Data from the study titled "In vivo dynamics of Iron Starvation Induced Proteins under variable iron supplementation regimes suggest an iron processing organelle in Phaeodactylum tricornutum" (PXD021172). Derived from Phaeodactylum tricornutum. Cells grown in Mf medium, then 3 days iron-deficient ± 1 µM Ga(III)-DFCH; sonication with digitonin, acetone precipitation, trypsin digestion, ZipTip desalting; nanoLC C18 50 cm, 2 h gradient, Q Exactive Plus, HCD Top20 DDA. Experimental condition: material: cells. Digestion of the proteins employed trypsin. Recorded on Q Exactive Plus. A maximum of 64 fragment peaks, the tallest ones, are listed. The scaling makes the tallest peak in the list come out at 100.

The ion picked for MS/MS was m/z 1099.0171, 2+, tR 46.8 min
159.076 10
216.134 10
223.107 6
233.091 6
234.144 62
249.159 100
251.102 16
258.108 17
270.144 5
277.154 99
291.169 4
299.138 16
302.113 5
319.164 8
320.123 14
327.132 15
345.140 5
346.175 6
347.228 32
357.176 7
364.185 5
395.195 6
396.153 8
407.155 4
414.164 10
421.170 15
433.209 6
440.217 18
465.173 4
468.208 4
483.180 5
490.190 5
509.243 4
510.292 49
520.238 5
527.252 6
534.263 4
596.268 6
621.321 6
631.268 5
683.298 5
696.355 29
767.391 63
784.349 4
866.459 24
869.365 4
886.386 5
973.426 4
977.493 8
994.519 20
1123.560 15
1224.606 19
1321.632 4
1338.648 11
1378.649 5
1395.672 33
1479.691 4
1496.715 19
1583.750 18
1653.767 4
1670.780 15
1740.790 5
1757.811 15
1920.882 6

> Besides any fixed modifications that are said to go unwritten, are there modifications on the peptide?
Yes. To report: carbamidomethylation on E15.

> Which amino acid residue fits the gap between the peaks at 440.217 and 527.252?
The residue mass of serine (S) is 87.032, which matches the gap of 87.035.

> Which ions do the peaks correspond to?
234.144 y_2, 347.228 y_3, 510.292 y_4, 696.355 y_5, 767.391 y_6, 866.459 y_7, 994.519 y_8, 1123.560 y_9, 1224.606 y_10, 1338.648 y_11, 1395.672 y_12, 1496.715 y_13, 1583.750 y_14, 1670.780 y_15, 1757.811 y_16, 1920.882 y_17, 277.154 b_2, 440.217 b_3, 527.252 b_4, 973.426 b_9, 216.134 y_2-H2O, 977.493 y_8-NH3, 1321.632 y_11-NH3, 1378.649 y_12-NH3, 1479.691 y_13-NH3, 1653.767 y_15-NH3, 1740.790 y_16-NH3, 509.243 b_4-H2O, 596.268 b_5-H2O, 683.298 b_6-H2O, 784.349 b_7-H2O, 249.159 a_2, 159.076 int(TG), 223.107 int(YS-CO), 233.091 int(YS-H2O), 251.102 int(YS), 258.108 int(EQ), 299.138 int(YY-CO), 327.132 int(YY), 345.140 int(NTE), 346.175 int(YIS-H2O), 357.176 int(EQV), 364.185 int(YIS), 396.153 int(YYS-H2O), 414.164 int(YYS), 421.170 int(AE(+57.02)Y), 520.238 int(VAE(+57.02)Y)

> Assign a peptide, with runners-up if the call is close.
IYYSSSTGNTEQVAE(+57.02)YISK (confidence 90%)

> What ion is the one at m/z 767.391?
The peak at m/z 767.391 belongs to y_6, i.e. the last 6 residues (AEYISK), charge 1+.

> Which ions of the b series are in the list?
b2, b3, b4 and b9.

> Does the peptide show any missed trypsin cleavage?
Count: 0.